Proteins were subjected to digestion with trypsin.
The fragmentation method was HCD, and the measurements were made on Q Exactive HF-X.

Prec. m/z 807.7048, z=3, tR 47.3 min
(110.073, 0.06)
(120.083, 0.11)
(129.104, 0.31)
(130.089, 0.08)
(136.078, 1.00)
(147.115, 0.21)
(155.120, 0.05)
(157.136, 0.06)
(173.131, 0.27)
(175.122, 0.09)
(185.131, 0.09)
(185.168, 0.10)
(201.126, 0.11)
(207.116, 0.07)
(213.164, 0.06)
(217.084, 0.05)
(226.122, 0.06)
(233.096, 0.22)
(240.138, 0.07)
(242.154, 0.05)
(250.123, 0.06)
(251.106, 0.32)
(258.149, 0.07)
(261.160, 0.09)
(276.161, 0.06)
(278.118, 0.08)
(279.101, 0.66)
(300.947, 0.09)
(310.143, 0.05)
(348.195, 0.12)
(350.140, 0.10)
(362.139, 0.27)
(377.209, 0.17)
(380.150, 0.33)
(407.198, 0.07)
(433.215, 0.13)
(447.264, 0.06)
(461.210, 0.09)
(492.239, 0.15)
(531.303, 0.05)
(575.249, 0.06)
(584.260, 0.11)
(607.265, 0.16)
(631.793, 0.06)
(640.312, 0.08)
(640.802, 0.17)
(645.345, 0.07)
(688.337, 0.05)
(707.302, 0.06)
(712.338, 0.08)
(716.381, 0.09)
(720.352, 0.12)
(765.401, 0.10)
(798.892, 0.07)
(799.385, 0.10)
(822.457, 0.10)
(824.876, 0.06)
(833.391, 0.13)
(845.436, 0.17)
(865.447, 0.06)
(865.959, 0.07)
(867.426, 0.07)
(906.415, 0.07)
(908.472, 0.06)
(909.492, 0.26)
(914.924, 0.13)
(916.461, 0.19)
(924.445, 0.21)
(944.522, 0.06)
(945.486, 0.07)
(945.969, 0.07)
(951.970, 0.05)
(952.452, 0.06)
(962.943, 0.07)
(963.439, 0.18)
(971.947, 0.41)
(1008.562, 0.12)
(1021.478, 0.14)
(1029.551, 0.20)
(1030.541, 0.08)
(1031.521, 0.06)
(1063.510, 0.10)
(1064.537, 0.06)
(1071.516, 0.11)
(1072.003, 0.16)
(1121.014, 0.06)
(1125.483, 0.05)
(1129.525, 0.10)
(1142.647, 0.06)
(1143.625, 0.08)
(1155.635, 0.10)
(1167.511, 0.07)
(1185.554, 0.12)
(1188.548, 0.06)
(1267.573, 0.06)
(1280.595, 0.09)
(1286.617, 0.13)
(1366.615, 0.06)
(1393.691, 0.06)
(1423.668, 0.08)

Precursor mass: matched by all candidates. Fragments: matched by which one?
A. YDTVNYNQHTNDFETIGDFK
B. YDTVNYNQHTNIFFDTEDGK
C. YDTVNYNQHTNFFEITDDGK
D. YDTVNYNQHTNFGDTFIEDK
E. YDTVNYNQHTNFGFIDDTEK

Option E.

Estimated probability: 0.99
Fragment annotation:
mz,ion
147.115,y1
276.161,y2
377.209,y3
492.239,y4
607.265,y5
720.352,y6
867.426,y7
924.445,y8
1071.516,y9
1185.554,y10
1286.617,y11
1423.668,y12
712.338,y12^2+
833.391,y14^2+
914.924,y15^2+
971.947,y16^2+
1021.478,y17^2+
1072.003,y18^2+
1129.525,y19^2+
279.101,b2
380.150,b3
129.104,y1-H2O
130.089,y1-NH3
258.149,y2-H2O
824.876,y14-NH3^2+
906.415,y15-NH3^2+
962.943,y16-H2O^2+
963.439,y16-NH3^2+
1121.014,y19-NH3^2+
362.139,b3-H2O
461.210,b4-H2O
575.249,b5-H2O
251.106,a2
173.131,internal TV-CO
201.126,internal TV
217.084,internal DT
250.123,internal NY-CO
278.118,internal NY
433.215,internal GFID
110.073,imm. H
120.083,imm. F
136.078,imm. Y